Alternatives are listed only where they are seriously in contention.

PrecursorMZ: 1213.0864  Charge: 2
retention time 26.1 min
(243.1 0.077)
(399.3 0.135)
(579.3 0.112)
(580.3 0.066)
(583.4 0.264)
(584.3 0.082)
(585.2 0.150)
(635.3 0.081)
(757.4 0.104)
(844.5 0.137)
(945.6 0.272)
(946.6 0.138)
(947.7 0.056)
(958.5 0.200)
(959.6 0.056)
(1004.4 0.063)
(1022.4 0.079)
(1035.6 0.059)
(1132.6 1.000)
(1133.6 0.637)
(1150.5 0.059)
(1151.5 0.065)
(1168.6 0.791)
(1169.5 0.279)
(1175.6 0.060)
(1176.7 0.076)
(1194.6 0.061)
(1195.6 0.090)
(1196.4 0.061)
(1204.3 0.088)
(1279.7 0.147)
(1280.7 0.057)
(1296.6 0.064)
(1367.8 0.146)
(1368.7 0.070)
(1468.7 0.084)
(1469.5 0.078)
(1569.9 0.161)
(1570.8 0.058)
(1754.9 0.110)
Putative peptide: EIISNNGQTTAQPINSGDSVHDK
Probability: 99%
PTMs: none; Calculated monoisotopic mass: 2424.1517 Da; Precursor error: +2.7 ppm; Matched intensity: 50%; Neutral mass: 2424.158 Da
Fragment annotation: y11 at 1168.6 | y11 M+1 at 1169.5 | y9 at 958.5 | y15 at 1569.9 | y5 or y11 2+ at 585.2 | y12-NH3 at 1279.7 | y13 at 1367.8 | y8 at 844.5 | y3 at 399.3 | y17 at 1754.9 | y7 at 757.4 | p-H2O 2+ at 1204.3 | y14 at 1468.7 | y14 M+1 at 1469.5 | b2 at 243.1 | y13 M+1 at 1368.7 | y11-NH3 at 1151.5 | y12 at 1296.6 | y11-H2O at 1150.5 | y20 2+ at 1035.6 | y15 M+1 at 1570.8 | y12-NH3 M+1 at 1280.7 | y9 M+1 at 959.6

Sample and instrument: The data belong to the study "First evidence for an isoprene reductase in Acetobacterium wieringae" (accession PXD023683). Digest: trypsin. How were the spectra acquired? On Orbitrap Fusion Lumos, using HCD. Low-resolution MS/MS; allow 0.5 m/z on fragment masses.